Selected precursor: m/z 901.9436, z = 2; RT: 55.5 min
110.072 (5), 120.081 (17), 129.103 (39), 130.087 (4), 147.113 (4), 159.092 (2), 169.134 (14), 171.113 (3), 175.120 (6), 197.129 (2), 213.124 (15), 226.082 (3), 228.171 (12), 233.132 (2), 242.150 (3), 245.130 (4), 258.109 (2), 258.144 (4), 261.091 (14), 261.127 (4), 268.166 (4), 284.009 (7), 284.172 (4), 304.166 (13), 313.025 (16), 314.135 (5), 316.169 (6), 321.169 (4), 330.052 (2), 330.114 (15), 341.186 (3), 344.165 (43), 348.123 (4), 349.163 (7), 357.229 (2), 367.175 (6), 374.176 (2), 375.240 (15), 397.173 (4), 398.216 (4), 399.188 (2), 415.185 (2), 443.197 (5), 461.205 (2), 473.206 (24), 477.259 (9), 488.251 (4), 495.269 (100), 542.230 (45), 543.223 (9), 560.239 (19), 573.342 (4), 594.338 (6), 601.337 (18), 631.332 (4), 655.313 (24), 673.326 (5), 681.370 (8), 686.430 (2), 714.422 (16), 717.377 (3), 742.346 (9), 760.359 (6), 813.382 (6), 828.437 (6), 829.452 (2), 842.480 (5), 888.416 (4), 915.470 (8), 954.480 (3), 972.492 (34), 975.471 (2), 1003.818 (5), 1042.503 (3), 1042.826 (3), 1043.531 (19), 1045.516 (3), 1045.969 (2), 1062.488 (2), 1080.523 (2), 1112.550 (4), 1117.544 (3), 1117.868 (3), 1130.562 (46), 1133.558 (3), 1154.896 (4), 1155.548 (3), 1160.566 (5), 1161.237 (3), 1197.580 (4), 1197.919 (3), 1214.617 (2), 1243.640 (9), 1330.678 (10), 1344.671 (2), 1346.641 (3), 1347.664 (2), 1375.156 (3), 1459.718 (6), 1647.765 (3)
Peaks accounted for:
147.113,y1
284.172,y2
398.216,y4
495.269,y5
594.338,y6
681.370,y7
828.437,y8
915.470,y9
972.492,y10
1043.531,y11
1130.562,y12
1243.640,y13
1330.678,y14
1459.718,y15
213.124,b2
344.165,b3
473.206,b4
560.239,b5
673.326,b6
760.359,b7
888.416,b9
129.103,y1-H2O
130.087,y1-NH3
954.480,y10-H2O
1112.550,y12-H2O
542.230,b5-H2O
655.313,b6-H2O
742.346,b7-H2O
813.382,b8-H2O
316.169,a3
169.134,internal VP-CO
197.129,internal VP
261.091,internal ME
330.114,internal MES-H2O
348.123,internal MES
349.163,internal PGGH
374.176,internal LME
461.205,internal LMES
110.072,immonium H
120.081,immonium F
Suggested sequence: [Acetyl]-GLMESISAGSFSVPGGHK, 0.99
Error: +3.2 ppm | Intensity explained: 68% | Cleavages seen: 15 of 17 | Stretches of unproven order: G1-L2

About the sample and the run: Species: Homo sapiens. For digestion, trypsin was used. Ion dissociation was performed by HCD.